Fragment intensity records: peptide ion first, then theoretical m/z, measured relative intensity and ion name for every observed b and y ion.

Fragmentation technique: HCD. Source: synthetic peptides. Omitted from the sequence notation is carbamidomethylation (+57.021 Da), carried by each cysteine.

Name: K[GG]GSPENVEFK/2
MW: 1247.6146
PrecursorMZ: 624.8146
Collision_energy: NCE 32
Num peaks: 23
147.113 42 y1
294.181 91 y2
300.167 61 b2
307.151 1 b5^2
364.172 5 b6^2
387.199 72 b3
413.706 2 b7^2
423.224 34 y3
431.719 6 y7^2
475.235 3 y8^2
478.228 1 b8^2
484.251 2 b4
522.292 17 y4
613.294 11 b5
636.335 24 y5
727.337 19 b6
765.378 8 y6
826.405 13 b7
862.430 100 y7
949.463 46 y8
955.448 14 b8
1006.484 53 y9
1102.516 3 b9

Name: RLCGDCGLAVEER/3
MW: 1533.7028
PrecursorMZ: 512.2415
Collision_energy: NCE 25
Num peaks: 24
175.119 5 y1
266.640 6 y4^2
270.192 2 b2
301.639 2 b5^2
302.158 7 y5^2
304.162 11 y2
358.701 3 y6^2
381.655 3 b6^2
410.165 11 b7^2
430.223 6 b3
433.204 37 y3
466.707 15 b8^2
487.245 3 b4
502.226 10 b9^2
532.273 57 y4
551.760 2 b10^2
602.271 13 b5
603.310 100 y5
716.394 8 y6
762.302 6 b6
773.415 14 y7
819.324 83 b7
932.408 20 b8
1003.445 11 b9

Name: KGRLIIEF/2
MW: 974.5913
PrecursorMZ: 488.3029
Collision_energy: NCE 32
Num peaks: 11
166.086 100 y1
284.700 14 b5^2
295.129 8 y2
341.242 19 b6^2
342.225 5 b3
405.763 36 b7^2
455.309 6 b4
568.393 49 b5
681.477 54 b6
810.520 59 b7
847.504 19 y7

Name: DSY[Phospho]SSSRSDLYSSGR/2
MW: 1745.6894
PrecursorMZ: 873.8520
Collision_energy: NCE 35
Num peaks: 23
175.119 19 y1
203.066 2 b2
232.140 7 y2
319.172 11 y3
406.204 24 y4
446.096 5 b3
520.760 5 y9^2
533.128 2 b4
564.276 12 y10^2
569.268 17 y5
589.722 2 b10^2
607.792 13 y11^2
651.308 14 y12^2
682.352 60 y6
772.823 6 y13^2
797.379 12 y7
816.339 100 y14^2
863.293 9 b7
884.411 27 y8
950.325 9 b8
1065.352 34 b9
1178.436 12 b10
1341.500 8 b11

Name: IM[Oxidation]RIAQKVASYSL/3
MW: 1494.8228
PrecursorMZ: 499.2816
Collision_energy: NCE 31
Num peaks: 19
132.102 100 y1
219.134 75 y2
261.127 4 b2
365.207 2 b6^2
382.197 3 y3
429.255 8 b7^2
478.789 14 b8^2
514.308 14 b9^2
530.312 8 b4
540.308 4 y10^2
557.824 16 b10^2
601.349 16 b5
618.359 7 y11^2
639.355 15 b11^2
682.871 20 b12^2
691.877 17 y12^2
729.408 30 b6
857.503 5 b7
956.571 4 b8

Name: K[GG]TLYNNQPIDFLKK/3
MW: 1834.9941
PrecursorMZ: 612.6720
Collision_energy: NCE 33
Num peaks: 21
147.113 10 y1
275.208 15 y2
344.193 12 b2
367.695 4 b5^2
388.292 8 y3
424.717 15 b6^2
430.766 20 y7^2
457.277 31 b3
488.746 4 b7^2
535.360 15 y4
620.340 26 b4
650.387 23 y5
690.370 2 y11^2
734.383 28 b5
763.471 14 y6
845.452 1 b13^2
848.426 11 b6
860.524 100 y7
976.485 5 b7
1102.625 1 y9
1216.668 1 y10

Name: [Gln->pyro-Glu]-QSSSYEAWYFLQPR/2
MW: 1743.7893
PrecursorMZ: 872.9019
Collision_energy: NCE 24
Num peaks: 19
175.119 7 y1
272.172 100 y2
286.103 3 b3
373.135 10 b4
400.230 67 y3
513.314 23 y4
536.199 23 b5
660.383 59 y5
665.241 46 b6
736.278 83 b7
823.446 89 y6
922.358 50 b8
1009.525 61 y7
1080.562 51 y8
1085.421 33 b9
1209.605 31 y9
1232.490 15 b10
1345.573 6 b11
1372.668 6 y10

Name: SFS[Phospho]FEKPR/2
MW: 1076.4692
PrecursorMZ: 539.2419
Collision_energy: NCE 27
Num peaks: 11
175.119 18 y1
235.108 37 b2
272.172 64 y2
338.692 15 y5^2
400.267 48 y3
402.106 9 b3
422.192 38 y6^2
529.309 47 y4
676.378 100 y5
678.217 6 b5
843.376 30 y6